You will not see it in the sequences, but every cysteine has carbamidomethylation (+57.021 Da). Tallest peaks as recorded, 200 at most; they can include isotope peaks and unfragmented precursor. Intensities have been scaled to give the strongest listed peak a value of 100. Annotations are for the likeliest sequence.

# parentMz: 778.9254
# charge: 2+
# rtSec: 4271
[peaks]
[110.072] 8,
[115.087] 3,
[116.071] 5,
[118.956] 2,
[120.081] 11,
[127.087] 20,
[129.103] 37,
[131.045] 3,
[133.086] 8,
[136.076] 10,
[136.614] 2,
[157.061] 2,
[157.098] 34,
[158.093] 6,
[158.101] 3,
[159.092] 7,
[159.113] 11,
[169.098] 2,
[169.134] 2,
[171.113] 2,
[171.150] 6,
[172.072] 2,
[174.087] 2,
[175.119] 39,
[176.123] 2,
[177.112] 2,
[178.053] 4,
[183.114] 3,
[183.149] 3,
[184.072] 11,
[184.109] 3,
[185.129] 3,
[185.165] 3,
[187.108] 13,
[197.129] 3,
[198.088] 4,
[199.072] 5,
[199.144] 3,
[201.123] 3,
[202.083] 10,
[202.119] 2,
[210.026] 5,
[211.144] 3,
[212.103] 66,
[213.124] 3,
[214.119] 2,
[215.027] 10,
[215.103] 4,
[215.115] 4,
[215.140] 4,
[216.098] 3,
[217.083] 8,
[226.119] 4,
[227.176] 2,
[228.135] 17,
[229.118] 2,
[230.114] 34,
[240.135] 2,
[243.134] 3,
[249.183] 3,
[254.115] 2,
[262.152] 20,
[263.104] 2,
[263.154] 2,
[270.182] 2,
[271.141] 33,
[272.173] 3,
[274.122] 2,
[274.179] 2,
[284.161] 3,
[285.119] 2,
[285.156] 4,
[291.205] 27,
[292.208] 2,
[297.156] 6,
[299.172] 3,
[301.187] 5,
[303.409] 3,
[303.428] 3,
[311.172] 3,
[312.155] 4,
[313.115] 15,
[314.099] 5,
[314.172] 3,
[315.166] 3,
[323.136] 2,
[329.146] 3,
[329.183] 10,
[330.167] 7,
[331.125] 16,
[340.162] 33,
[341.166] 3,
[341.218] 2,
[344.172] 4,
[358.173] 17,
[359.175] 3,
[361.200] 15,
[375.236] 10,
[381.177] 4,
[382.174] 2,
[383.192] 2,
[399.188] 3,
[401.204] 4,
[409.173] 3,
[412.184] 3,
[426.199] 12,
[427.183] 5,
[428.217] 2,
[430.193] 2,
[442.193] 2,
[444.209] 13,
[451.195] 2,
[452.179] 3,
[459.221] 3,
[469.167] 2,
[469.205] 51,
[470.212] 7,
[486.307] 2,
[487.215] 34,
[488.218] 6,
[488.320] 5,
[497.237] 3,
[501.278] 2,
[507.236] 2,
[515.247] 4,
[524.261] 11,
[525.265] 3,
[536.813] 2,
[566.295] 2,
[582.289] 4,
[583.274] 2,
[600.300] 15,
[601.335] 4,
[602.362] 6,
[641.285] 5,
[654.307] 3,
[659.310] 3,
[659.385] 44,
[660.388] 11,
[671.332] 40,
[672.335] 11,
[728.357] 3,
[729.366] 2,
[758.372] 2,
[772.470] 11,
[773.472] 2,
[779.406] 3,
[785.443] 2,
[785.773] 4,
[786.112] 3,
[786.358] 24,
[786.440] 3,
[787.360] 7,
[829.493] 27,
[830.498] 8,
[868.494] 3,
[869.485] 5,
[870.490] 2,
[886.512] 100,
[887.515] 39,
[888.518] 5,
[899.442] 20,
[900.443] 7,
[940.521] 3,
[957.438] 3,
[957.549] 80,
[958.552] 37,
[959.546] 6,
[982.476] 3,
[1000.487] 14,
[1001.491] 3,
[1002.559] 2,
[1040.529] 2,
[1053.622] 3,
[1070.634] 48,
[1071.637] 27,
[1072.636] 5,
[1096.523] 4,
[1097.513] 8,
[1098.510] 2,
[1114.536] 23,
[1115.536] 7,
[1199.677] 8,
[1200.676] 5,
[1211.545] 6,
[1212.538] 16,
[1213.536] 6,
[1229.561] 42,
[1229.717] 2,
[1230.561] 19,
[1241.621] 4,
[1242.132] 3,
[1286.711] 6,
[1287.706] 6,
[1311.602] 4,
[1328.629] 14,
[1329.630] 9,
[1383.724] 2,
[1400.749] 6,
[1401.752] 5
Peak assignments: 175.119 is y1, 262.152 is y2, 375.236 is y3, 488.320 is y4, 602.362 is y5, 659.385 is y6, 772.470 is y7, 829.493 is y8, 886.512 is y9, 957.549 is y10, 1070.634 is y11, 1199.677 is y12, 1286.711 is y13, 1400.749 is y14, 157.098 is b1, 271.141 is b2, 358.173 is b3, 487.215 is b4, 600.300 is b5, 671.332 is b6, 728.357 is b7, 158.093 is y1-NH3, 868.494 is y9-H2O, 869.485 is y9-NH3, 940.521 is y10-NH3, 1383.724 is y14-NH3, 254.115 is b2-NH3, 340.162 is b3-H2O, 469.205 is b4-H2O, 582.289 is b5-H2O, 583.274 is b5-NH3, 654.307 is b6-NH3, 129.103 is a1, 459.221 is a4, 171.113 is internal GL, 172.072 is internal GN, 174.087 is internal NS-CO, 183.114 is internal LS-H2O, 184.072 is internal NS-H2O, 185.129 is internal LA, 199.072 is internal SE-H2O, 201.123 is internal LS, 202.083 is internal NS, 215.140 is internal EL-CO, 217.083 is internal SE, 227.176 is internal LL, 228.135 is internal NL, 243.134 is internal EL, 285.156 is internal LGN, 299.172 is internal LAGG, 312.155 is internal SEL-H2O, 313.115 is internal NSE-H2O, 314.172 is internal ELA, 330.167 is internal SEL, 331.125 is internal NSE, 341.218 is internal NLL, 401.204 is internal SELA, 444.209 is internal NSEL, 158.101 is b1 13C, 176.123 is y1 13C, 263.154 is y2 13C, 341.166 is b3-H2O 13C, 359.175 is b3 13C, 470.212 is b4-H2O 13C, 488.218 is b4 13C, 660.388 is y6 13C, 672.335 is b6 13C, 729.366 is b7 13C, 773.472 is y7 13C, 830.498 is y8 13C, 870.490 is y9-NH3 13C, 887.515 is y9 13C, 888.518 is y9 13C2, 958.552 is y10 13C, 1071.637 is y11 13C, 1072.636 is y11 13C2, 1200.676 is y12 13C, 1287.706 is y13 13C, 1401.752 is y14 13C
Interpretation: [Carbamyl]-INSELAGGLGNLLSR (confidence 90%)
PTMs: carbamylation on the N-terminus
Monoisotopic mass: 1555.8318 Da
Precursor mass error: +2.8 ppm
Matched intensity: 59%
Backbone bonds with an ion: 14 of 14
Order not fixed by the main ion series: none

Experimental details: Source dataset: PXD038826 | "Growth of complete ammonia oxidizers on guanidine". Sample from Candidatus Nitrospira inopinata. Enzyme used for proteolysis: trypsin. The mass spectrometer used was Q Exactive HF, with HCD as the fragmentation method.